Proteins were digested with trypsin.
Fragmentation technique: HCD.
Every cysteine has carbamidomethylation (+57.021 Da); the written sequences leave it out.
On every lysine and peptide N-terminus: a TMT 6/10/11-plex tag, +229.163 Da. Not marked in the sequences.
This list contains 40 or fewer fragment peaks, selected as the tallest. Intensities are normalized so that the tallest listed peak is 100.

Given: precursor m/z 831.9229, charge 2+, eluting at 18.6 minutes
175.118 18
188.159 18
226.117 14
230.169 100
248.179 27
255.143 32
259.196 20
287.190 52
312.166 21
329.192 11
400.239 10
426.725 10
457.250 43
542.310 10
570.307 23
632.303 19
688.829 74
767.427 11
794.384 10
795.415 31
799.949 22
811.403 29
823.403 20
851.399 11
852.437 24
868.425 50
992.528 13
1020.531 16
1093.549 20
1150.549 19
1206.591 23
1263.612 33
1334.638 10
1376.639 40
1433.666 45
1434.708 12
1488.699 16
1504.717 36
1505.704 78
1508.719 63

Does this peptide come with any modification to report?
Yes, list oxidation on P2 and oxidation on P3.

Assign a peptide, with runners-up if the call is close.
1. GP(+15.99)P(+15.99)GPQGPAGEQGPR - probable, 90%

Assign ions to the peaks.
y1+ at 175.118, internal PQ at 226.117, tag ion at 230.169, y2-NH3+ at 255.143, a1+ at 259.196, b1+ at 287.190, y3-NH3+ at 312.166, y3+ at 329.192, b2+ at 400.239, y4+ at 457.250, a4+ at 542.310, b4+ at 570.307, y13++ at 632.303, y14++ at 688.829, a6+ at 767.427, y8-NH3+ at 794.384, b6+ at 795.415, y8+ at 811.403, precursor-NH3++ at 823.403, y9-NH3+ at 851.399, b7+ at 852.437, y9+ at 868.425, a9+ at 992.528, b9+ at 1020.531, y11+ at 1093.549, y12+ at 1150.549, b11+ at 1206.591, y13+ at 1263.612, b12+ at 1334.638, y14+ at 1376.639

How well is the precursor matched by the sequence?
Using the theoretical m/z of 831.9235, one obtains an error of -0.7 ppm.